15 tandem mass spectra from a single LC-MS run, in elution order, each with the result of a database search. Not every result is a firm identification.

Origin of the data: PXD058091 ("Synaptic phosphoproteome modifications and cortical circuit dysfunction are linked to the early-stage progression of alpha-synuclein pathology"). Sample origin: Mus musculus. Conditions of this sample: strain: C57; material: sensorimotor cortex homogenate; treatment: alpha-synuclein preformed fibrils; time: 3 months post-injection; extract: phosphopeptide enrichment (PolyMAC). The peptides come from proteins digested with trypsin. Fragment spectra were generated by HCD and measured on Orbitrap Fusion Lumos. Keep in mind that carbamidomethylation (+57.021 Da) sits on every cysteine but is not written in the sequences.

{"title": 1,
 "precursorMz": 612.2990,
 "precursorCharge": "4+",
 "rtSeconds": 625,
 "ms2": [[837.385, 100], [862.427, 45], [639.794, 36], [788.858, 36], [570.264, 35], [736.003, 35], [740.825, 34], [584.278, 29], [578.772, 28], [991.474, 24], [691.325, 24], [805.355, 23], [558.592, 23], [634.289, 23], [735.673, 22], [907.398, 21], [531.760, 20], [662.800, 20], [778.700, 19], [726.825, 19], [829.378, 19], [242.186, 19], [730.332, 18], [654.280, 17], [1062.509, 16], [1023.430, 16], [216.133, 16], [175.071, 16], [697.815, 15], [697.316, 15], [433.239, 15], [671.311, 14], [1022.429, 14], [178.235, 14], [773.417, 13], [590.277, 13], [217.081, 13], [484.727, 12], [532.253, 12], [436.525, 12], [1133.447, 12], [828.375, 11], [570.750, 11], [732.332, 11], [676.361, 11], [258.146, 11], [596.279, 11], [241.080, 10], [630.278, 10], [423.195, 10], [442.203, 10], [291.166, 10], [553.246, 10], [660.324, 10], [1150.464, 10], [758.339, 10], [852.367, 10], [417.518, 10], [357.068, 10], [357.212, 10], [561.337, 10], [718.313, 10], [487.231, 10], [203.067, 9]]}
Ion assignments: y15(2+) = 837.385, y11(2+) = 639.794, y14(2+) = 788.858, y20(3+)+i = 736.003, y6 = 691.325, y15(3+) = 558.592, y20(3+) = 735.673, y8 = 907.398, b2 = 242.186, y9+i = 1023.430, y19(3+) = 697.316, y9 = 1022.429, b7 = 773.417, y5 = 590.277, y10-NH3 = 1133.447, y15-H2O(2+) = 828.375, y2-NH3 = 258.146, b3 = 357.212
Candidate: LKDSNSKPPSNKQDTDTEDAQK - very likely
Modifications: none
Molecular formula: C99H164N30O42
Calculated mass: 2445.1619 Da
Mass error: +2.0 ppm
Matched intensity: 37%
Measured neutral mass: 2445.167 Da

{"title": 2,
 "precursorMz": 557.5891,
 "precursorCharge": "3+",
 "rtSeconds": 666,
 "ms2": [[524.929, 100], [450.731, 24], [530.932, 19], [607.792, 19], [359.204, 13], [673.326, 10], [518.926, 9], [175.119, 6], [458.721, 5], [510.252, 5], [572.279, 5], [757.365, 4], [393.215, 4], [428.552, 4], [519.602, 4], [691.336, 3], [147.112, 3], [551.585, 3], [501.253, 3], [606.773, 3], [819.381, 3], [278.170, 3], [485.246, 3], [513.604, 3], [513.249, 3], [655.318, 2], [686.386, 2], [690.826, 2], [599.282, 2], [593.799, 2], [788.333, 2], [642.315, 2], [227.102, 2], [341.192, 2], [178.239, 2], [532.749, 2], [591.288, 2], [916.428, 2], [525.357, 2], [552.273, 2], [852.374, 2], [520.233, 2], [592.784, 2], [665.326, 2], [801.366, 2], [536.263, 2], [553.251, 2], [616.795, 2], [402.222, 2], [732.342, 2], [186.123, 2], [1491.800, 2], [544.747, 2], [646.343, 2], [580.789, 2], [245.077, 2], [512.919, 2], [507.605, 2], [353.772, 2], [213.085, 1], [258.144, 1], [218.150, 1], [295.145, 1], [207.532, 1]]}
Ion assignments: p-H3PO4(3+) = 524.929, b7(2+) = 450.731, b11-H3PO4(2+) = 607.792, y3 = 359.204, y7-H3PO4 = 673.326, y1 = 175.119, y6-H3PO4 = 572.279, b6(2+) = 393.215, p-H2O(3+) = 551.585, b8(2+) = 501.253, b4(2+) = 278.170, y5-H3PO4 = 485.246, y3-H2O = 341.192, b9-NH3(2+) = 536.263, internal ED = 245.077
Candidate: RRLETEDTSGS[Phospho]PSR - very likely
Modifications: phosphorylation on S11
Molecular formula: C62H108N23O29P
Calculated mass: 1669.7421 Da
Mass error: +2.0 ppm
Matched intensity: 60%
Measured neutral mass: 1669.745 Da

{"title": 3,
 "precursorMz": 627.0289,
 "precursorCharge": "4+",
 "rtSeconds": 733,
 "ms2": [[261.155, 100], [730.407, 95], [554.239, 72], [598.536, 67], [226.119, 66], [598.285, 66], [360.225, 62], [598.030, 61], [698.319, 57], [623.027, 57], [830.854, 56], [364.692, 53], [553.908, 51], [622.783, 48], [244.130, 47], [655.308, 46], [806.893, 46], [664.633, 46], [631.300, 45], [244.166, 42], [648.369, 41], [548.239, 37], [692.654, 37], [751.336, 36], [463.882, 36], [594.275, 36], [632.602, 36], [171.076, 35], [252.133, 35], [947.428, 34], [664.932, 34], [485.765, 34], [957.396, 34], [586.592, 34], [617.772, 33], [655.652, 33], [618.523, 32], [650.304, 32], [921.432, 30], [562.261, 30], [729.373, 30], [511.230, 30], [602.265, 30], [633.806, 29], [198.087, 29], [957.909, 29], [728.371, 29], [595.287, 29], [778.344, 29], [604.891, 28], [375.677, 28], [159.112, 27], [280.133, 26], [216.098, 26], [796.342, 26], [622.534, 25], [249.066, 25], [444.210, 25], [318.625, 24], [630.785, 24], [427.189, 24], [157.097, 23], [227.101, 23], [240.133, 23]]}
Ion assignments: y2 = 261.155, y7 = 730.407, y3 = 360.225, p-H2O(4+)+i = 622.783, y2-NH3 = 244.130, y13(2+) = 751.336, b11-H2O(2+) = 562.261, y12-H3PO4(2+) = 633.806, b2-H2O = 198.087, b8-H2O = 778.344, b2 = 216.098, b15-NH3(2+) = 796.342, p-H2O(4+) = 622.534, b4 = 444.210, b12-H2O(2+) = 630.785, b4-NH3 = 427.189
Candidate: QSVEASGHHAHHQSDS[Phospho]PSSVVNK - toss-up; else QSVEAS[Phospho]GHHAHHQSDSPSSVVNK - long shot; else QSVEASGHHAHHQS[Phospho]DSPSSVVNK - long shot
Measured neutral mass: 2504.086 Da

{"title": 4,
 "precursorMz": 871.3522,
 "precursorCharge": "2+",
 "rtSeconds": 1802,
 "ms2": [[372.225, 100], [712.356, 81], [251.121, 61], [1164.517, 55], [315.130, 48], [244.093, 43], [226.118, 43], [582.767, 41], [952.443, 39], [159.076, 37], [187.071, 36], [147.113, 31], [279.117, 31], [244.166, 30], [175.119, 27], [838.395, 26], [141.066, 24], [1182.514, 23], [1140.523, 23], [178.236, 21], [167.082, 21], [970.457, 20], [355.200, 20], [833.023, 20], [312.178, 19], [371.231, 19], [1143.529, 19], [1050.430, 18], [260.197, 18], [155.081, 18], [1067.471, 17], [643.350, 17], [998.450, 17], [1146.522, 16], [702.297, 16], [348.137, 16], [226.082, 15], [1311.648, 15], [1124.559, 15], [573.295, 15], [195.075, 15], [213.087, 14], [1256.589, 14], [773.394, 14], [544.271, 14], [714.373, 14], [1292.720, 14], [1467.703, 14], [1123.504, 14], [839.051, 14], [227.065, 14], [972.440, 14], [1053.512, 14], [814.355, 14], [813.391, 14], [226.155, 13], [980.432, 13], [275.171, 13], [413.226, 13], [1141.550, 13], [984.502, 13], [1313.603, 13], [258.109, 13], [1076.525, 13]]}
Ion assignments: y6 = 712.356, a2 = 251.121, y11-H3PO4 = 1164.517, y11-H3PO4(2+) = 582.767, y9-H3PO4 = 952.443, b2 = 279.117, y1 = 175.119, y8-H3PO4 = 838.395, y2 = 312.178, y9 = 1050.430, y10-H3PO4 = 1067.471, b3-H2O = 348.137, y4 = 544.271, y3 = 413.226
Candidate: MFSNPDNGS[Phospho]PAMTHR - very likely
Modifications: phosphorylation on S9
Molecular formula: C68H105N22O26PS2
Calculated mass: 1740.6749 Da
Mass error: +8.6 ppm
Matched intensity: 31%
Measured neutral mass: 1740.690 Da

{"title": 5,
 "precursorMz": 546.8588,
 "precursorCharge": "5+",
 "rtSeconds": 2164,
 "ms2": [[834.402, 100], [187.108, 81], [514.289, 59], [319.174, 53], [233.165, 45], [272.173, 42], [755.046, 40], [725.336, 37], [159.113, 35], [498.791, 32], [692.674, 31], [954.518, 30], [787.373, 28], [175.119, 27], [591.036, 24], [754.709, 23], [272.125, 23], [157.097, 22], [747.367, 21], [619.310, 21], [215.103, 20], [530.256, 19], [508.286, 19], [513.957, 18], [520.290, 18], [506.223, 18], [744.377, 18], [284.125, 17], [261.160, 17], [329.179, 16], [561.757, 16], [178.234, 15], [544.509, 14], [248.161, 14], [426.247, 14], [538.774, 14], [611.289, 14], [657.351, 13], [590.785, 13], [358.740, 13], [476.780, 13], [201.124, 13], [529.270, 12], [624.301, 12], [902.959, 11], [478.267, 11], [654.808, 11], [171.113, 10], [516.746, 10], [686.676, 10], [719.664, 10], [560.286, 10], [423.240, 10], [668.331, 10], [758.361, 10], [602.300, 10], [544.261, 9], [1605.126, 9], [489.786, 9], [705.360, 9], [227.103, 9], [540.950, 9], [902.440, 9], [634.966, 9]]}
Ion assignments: y18(3+) = 725.336, y8 = 954.518, y20(3+) = 787.373, y1 = 175.119, b3 = 272.125, b2 = 157.097, y6 = 744.377, y5(2+) = 329.179, y5 = 657.351, y4 = 560.286, y3 = 423.240, y19(3+) = 758.361, y15-H3PO4(2+) = 902.440
Candidate: GVDVSVGSQHEDRKDS[Phospho]PISPHFTR - likely; else GVDVS[Phospho]VGSQHEDRKDSPISPHFTR - long shot; else GVDVSVGS[Phospho]QHEDRKDSPISPHFTR - long shot
Measured neutral mass: 2729.258 Da

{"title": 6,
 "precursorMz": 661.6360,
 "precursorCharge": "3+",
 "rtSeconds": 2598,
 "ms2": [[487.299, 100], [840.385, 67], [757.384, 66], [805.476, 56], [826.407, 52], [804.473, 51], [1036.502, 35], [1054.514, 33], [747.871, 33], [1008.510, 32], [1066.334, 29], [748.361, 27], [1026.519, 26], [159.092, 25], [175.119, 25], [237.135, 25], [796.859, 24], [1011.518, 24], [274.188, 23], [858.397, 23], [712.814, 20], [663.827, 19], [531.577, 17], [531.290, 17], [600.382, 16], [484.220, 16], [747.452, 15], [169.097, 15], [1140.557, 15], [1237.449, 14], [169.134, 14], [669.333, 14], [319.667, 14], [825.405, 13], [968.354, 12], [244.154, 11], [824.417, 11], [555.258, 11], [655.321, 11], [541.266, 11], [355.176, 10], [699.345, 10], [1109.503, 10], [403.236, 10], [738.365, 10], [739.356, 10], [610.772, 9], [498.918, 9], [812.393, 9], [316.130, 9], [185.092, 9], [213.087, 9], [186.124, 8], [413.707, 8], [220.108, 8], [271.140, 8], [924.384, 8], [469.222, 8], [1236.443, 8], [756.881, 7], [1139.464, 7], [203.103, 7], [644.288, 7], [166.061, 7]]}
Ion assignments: y4 = 487.299, y7 = 804.473, b9 = 1066.334, y1 = 175.119, b2 = 237.135, y5 = 600.382, y6 = 747.452, b9-H3PO4 = 968.354, y4(2+) = 244.154, b11 = 1236.443
Candidate: VHS[Phospho]DSETDDIGFIPSKR - toss-up; else VHSDS[Phospho]ETDDIGFIPSKR - long shot; else VHSDSET[Phospho]DDIGFIPSKR - long shot
Measured neutral mass: 1981.886 Da

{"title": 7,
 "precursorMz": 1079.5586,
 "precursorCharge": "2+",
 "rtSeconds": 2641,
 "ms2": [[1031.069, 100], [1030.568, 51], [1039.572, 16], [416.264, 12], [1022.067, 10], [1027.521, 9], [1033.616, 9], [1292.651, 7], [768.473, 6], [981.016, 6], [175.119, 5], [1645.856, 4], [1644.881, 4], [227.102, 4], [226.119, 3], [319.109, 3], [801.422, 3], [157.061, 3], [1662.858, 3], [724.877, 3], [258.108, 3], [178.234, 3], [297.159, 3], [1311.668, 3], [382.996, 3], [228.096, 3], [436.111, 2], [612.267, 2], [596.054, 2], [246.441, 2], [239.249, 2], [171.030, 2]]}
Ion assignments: p-H3PO4(2+)+i = 1031.069, p-H3PO4(2+) = 1030.568, y3 = 416.264, y9 = 1027.521, b9-H3PO4 = 1033.616, y12-H3PO4 = 1292.651, b6 = 768.473, y1 = 175.119, b15-H3PO4 = 1644.881, y7 = 801.422, internal PEAQAD = 612.267
Candidate: KLQLERPVS[Phospho]PEAQADLQR - very likely
Modifications: phosphorylation on S9
Molecular formula: C89H153N28O32P
Calculated mass: 2157.0943 Da
Mass error: +3.9 ppm
Matched intensity: 72%
Measured neutral mass: 2157.103 Da

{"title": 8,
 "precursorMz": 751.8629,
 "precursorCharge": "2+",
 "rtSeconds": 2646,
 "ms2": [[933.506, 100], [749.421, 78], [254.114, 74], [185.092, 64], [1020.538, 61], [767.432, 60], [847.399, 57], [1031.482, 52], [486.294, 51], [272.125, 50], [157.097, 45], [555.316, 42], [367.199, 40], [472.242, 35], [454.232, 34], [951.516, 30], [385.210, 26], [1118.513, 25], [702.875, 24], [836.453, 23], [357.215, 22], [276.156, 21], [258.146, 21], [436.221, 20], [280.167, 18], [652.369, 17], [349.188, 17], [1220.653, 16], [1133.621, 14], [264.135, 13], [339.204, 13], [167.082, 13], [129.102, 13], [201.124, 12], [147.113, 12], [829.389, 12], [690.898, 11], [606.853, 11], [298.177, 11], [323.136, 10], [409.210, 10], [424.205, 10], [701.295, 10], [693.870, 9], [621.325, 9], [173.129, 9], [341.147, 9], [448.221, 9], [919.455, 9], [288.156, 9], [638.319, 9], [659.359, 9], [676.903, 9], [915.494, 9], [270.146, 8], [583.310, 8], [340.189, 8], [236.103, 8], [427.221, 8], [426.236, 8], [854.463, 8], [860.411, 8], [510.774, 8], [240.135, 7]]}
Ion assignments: y9-H3PO4 = 933.506, y7-H3PO4 = 749.421, b3-H2O = 254.114, b2 = 185.092, y10-H3PO4 = 1020.538, y7 = 847.399, y9 = 1031.482, y4 = 486.294, b3 = 272.125, a2 = 157.097, y5-H3PO4 = 555.316, b4-H2O = 367.199, b5 = 472.242, b5-H2O = 454.232, b4 = 385.210, y10 = 1118.513, p-H3PO4(2+) = 702.875, y8-H3PO4 = 836.453, a4 = 357.215, y2 = 276.156, y2-H2O = 258.146, internal PSL-H2O = 280.167, y6-H3PO4 = 652.369, y12-H3PO4 = 1220.653, y11-H3PO4 = 1133.621, b2-H2O = 167.082, y1-H2O = 129.102, internal SL = 201.124, y1 = 147.113, y7-H2O = 829.389, internal PSL = 298.177, y7(2+) = 424.205, internal PPS[Phospho]PIE = 701.295, internal SL-CO = 173.129, b10-H3PO4 = 919.455, internal SLS = 288.156, b7-H2O = 638.319, y13-H3PO4(2+) = 659.359, internal SLS-H2O = 270.146, internal PIE = 340.189, y10-H3PO4(2+) = 510.774
Candidate: SPSLSPSPPS[Phospho]PIEK - near certain
Modifications: phosphorylation on S10
Molecular formula: C63H104N15O25P
Calculated mass: 1501.7065 Da
Mass error: +3.1 ppm
Matched intensity: 79%
Measured neutral mass: 1501.711 Da

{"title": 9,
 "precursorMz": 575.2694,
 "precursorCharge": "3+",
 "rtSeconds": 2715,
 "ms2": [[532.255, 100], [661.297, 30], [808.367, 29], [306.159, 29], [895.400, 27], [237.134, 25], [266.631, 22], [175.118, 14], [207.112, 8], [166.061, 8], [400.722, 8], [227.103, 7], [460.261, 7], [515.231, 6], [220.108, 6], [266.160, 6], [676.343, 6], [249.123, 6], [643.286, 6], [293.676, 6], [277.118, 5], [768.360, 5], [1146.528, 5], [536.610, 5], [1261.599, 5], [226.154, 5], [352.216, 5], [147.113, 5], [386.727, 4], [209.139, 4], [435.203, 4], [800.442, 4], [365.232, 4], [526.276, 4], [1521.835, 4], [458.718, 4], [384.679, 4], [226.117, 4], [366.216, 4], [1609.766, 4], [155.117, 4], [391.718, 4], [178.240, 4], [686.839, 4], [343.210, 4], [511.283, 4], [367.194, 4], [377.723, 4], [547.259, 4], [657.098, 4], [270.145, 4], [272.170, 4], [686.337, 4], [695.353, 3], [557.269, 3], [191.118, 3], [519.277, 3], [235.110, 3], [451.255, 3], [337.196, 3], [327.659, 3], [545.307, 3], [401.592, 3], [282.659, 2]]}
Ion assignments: y4 = 532.255, y5 = 661.297, y6 = 808.367, y2 = 306.159, y7 = 895.400, b2 = 237.134, y4(2+) = 266.631, y1 = 175.118, internal SF-CO = 207.112, internal EP = 227.103, y4-NH3 = 515.231, internal HK = 266.160, internal FE-CO = 249.123, y5-H2O = 643.286, internal FE = 277.118, y11-H3PO4 = 1261.599, internal KP = 226.154, a2 = 209.139, y3 = 435.203, b3 = 365.232, b8(2+) = 458.718, b7-H3PO4(2+) = 366.216, internal SF = 235.110
Candidate: VHKPS[Phospho]SLSFEPEMR - toss-up; else VHKPSS[Phospho]LSFEPEMR - toss-up
Measured neutral mass: 1722.786 Da

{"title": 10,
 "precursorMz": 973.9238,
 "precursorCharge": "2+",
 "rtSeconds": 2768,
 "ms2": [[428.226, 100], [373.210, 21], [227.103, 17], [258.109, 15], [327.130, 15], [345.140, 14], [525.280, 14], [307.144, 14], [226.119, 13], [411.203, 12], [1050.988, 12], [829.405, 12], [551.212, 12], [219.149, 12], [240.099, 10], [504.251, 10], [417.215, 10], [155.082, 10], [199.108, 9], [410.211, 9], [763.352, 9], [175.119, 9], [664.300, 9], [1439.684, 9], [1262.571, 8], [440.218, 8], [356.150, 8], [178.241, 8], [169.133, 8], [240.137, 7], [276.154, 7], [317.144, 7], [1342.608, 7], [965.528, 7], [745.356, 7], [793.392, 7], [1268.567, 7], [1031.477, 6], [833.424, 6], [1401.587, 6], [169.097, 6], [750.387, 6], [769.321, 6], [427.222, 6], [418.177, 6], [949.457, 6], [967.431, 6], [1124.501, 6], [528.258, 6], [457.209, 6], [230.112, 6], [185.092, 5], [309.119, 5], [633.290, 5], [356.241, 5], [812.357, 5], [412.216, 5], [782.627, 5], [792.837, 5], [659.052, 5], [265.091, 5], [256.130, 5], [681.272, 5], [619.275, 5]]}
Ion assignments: y3 = 373.210, y7 = 829.405, y4 = 504.251, b2 = 155.082, b5 = 410.211, y13-H3PO4 = 1439.684, y2 = 276.154, y12-H3PO4 = 1342.608, y13(2+) = 769.321, y5 = 633.290
Candidate: GPSPAPVDTES[Phospho]PVEMPEK - likely; else GPSPAPVDT[Phospho]ESPVEMPEK - long shot
Measured neutral mass: 1945.833 Da

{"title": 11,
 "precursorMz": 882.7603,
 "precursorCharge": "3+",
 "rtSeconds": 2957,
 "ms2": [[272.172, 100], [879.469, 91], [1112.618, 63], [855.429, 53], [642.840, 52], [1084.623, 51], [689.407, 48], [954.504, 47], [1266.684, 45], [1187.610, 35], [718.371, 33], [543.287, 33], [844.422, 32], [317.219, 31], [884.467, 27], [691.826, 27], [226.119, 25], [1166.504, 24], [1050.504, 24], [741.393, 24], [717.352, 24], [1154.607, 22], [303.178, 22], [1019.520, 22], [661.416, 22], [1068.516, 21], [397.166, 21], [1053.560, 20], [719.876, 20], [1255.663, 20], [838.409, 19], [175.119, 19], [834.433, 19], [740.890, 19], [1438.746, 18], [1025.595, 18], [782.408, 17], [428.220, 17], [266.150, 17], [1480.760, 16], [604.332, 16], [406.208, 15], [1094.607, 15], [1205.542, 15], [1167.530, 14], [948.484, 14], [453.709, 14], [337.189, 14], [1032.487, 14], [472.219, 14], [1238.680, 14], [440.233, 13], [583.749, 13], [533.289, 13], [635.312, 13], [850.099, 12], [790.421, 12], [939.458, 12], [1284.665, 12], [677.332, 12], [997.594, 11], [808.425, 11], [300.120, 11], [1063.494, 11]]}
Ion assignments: y8 = 855.429, y9 = 954.504, y7 = 718.371, y3 = 317.219, b10 = 1166.504, y14(2+)+i = 741.393, y11 = 1154.607, b10-H3PO4 = 1068.516, b7(2+) = 397.166, y10 = 1053.560, y12 = 1255.663, y8-NH3 = 838.409, y14(2+) = 740.890, y8(2+) = 428.220, y14 = 1480.760, y6 = 604.332, b8(2+) = 453.709, b10(2+) = 583.749, y5 = 533.289, p-H3PO4(3+) = 850.099, b9-H3PO4 = 939.458, b8-H3PO4 = 808.425
Candidate: KS[Phospho]SSSVHLMEPQTTVVHNATDGIK - long shot; else KSSSS[Phospho]VHLMEPQTTVVHNATDGIK - long shot; else KSSS[Phospho]SVHLMEPQTTVVHNATDGIK - long shot; else KSS[Phospho]SSVHLMEPQTTVVHNATDGIK - long shot
Measured neutral mass: 2645.259 Da

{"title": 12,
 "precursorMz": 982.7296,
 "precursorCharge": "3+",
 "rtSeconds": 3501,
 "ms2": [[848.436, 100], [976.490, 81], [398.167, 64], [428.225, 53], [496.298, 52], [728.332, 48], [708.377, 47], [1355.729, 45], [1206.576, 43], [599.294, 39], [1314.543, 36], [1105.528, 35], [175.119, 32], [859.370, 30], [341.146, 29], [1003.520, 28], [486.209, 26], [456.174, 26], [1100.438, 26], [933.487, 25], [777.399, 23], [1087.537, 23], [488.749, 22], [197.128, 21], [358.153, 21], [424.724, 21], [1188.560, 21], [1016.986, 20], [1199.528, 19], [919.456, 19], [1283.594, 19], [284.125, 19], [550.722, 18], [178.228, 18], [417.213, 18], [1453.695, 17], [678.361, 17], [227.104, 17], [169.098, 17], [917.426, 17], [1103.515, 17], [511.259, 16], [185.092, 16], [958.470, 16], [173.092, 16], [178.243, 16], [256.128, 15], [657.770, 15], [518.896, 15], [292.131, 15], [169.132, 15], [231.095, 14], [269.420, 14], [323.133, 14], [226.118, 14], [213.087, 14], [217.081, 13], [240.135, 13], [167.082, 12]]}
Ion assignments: y8-H3PO4 = 848.436, y10-H3PO4 = 976.490, y4 = 496.298, b6 = 728.332, y6 = 708.377, y12-H3PO4 = 1206.576, b5 = 599.294, b12-H3PO4 = 1314.543, y11-H3PO4 = 1105.528, y1 = 175.119, b7 = 859.370, b4 = 486.209, b10-H3PO4 = 1100.438, y7-H3PO4 = 777.399, y10-H3PO4(2+) = 488.749, b3 = 358.153, y8-H3PO4(2+) = 424.724, b10-H3PO4(2+) = 550.722, internal PD-CO = 185.092, b12-H3PO4(2+) = 657.770, internal YQ = 292.131, internal PD = 213.087, internal DT = 217.081
Candidate: HGYQLEMGS[Phospho]DVDTETEGAAS[Phospho]PDHALR - near certain
Modifications: phosphorylation on S9 and phosphorylation on S20
Molecular formula: C115H178N34O51P2S
Calculated mass: 2945.1576 Da
Mass error: +3.2 ppm
Matched intensity: 50%
Measured neutral mass: 2945.167 Da

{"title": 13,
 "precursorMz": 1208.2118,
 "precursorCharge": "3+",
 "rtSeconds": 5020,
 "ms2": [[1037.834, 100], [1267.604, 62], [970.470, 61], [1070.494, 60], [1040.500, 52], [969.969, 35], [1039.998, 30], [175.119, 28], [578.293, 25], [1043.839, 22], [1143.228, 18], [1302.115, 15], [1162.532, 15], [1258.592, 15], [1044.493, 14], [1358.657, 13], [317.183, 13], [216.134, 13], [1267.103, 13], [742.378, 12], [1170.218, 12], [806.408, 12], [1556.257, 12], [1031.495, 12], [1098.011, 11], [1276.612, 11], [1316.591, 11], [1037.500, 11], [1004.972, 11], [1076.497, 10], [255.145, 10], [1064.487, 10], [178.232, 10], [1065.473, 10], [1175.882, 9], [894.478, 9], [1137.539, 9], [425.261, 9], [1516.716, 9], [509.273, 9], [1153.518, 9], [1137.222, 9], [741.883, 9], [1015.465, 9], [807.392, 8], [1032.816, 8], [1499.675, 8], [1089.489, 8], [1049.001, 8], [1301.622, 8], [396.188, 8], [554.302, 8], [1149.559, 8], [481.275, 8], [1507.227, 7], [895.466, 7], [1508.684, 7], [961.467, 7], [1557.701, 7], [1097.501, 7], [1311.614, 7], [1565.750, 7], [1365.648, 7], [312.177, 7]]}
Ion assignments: y16(2+)+i = 970.470, y18-H3PO4(2+)+i = 1040.500, y16(2+) = 969.969, y18-H3PO4(2+) = 1039.998, y1 = 175.119, b3 = 317.183, b2 = 216.134, y22-H3PO4(2+) = 1267.103, y12(2+)+i = 742.378, y13(2+) = 806.408, y19-H3PO4(2+)+i = 1098.011, b9-H3PO4 = 894.478, y3 = 425.261, internal PPSNL = 509.273, y12(2+) = 741.883, b14-H2O = 1499.675, b10 = 1089.489, internal PPSN = 396.188, y4 = 554.302, y16-NH3(2+) = 961.467, y19-H3PO4(2+) = 1097.501, y2 = 312.177
Candidate: SKTPPSNLS[Phospho]PIEDAS[Phospho]PTEELRQAAEMEELHR - likely; else SKTPPS[Phospho]NLSPIEDAS[Phospho]PTEELRQAAEMEELHR - long shot
Measured neutral mass: 3621.614 Da

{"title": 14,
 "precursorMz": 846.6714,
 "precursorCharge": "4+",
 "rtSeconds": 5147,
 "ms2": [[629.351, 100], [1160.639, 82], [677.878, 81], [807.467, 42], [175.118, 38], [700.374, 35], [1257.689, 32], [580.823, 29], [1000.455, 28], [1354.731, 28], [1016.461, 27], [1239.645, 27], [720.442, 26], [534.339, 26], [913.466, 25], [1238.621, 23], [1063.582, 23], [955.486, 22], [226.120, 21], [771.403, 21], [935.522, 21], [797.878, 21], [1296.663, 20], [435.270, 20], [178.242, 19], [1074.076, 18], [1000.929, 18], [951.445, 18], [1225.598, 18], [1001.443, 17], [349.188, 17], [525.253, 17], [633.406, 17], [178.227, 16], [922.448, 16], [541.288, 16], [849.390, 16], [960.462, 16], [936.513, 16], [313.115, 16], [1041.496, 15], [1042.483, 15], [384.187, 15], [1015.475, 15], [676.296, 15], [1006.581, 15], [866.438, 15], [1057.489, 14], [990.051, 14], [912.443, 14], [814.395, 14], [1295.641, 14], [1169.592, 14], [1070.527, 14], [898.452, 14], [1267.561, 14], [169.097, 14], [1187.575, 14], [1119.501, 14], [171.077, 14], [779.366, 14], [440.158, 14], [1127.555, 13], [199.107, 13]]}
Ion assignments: y12(2+) = 629.351, y11 = 1160.639, y13(2+) = 677.878, y7 = 807.467, y1 = 175.118, b7 = 700.374, y12 = 1257.689, y11(2+) = 580.823, y13 = 1354.731, y6 = 720.442, y4 = 534.339, b12 = 1238.621, y10 = 1063.582, b10 = 955.486, internal QP = 226.120, b8 = 771.403, y8 = 935.522, y3 = 435.270, b19(2+) = 951.445, internal PPPG = 349.188, y5 = 633.406, internal PTGQ = 384.187, b20(2+) = 1015.475, y9 = 1006.581, b13 = 1295.641, b2 = 169.097, internal PT = 199.107
Candidate: APPSPHIAPSPWGPSS[Phospho]PTGQPPPGAQSSVVIFR - likely; else APPSPHIAPSPWGPS[Phospho]SPTGQPPPGAQSSVVIFR - long shot; else APPSPHIAPSPWGPSSPT[Phospho]GQPPPGAQSSVVIFR - long shot
Measured neutral mass: 3382.656 Da

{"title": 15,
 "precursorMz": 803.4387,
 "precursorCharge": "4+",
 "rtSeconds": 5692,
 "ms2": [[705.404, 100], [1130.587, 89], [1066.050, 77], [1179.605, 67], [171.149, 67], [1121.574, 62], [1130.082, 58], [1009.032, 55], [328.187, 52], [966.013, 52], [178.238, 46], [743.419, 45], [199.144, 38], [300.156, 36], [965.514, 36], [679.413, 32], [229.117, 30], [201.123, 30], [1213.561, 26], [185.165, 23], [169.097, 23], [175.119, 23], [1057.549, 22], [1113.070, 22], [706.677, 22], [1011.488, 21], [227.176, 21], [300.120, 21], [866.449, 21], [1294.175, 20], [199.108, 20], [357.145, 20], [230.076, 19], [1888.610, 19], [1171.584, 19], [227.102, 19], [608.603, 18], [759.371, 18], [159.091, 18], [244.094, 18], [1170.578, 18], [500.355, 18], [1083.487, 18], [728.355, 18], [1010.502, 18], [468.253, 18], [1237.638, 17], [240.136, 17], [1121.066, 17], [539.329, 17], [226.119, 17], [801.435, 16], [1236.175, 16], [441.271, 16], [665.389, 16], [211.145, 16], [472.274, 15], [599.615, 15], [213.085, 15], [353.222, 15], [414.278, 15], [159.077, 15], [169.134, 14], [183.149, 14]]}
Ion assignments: y19(2+)+i = 1130.587, y18(2+) = 1066.050, y20(2+) = 1179.605, a2 = 171.149, y19-NH3(2+) = 1121.574, y19(2+) = 1130.082, y17(2+) = 1009.032, b3 = 328.187, y16(2+)+i = 966.013, y12(2+) = 743.419, b2 = 199.144, internal LAD = 300.156, y16(2+) = 965.514, y1 = 175.119, y18-NH3(2+) = 1057.549, y4 = 500.355, y19-H2O(2+) = 1121.066, b4 = 441.271
Candidate: VVELLADIVQNSSLEDSQIEKERDVILR - very likely
Modifications: none
Molecular formula: C138H236N38O49
Calculated mass: 3209.7143 Da
Mass error: +3.5 ppm
Matched intensity: 46%
Measured neutral mass: 3209.726 Da